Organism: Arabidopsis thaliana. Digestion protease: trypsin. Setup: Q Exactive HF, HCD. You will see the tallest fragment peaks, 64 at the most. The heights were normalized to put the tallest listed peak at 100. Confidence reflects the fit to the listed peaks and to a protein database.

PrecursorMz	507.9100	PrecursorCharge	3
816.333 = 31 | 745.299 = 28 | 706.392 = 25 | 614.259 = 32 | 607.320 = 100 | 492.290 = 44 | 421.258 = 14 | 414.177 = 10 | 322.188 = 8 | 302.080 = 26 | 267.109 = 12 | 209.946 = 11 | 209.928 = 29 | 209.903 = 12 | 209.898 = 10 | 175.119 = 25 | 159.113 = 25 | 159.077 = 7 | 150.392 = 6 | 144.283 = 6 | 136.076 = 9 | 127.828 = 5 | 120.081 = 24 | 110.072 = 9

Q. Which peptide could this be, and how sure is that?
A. EHFAEMAVDAVFR - confident, 99%

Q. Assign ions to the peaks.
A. y5 (607.320), y4 (492.290), b5 (614.259), b7 (816.333), b6 (745.299), y6 (706.392), y1 (175.119), Imm-F (120.081), y3 (421.258), b2 (267.109), b3 (414.177), Imm-H (110.072), y2 (322.188)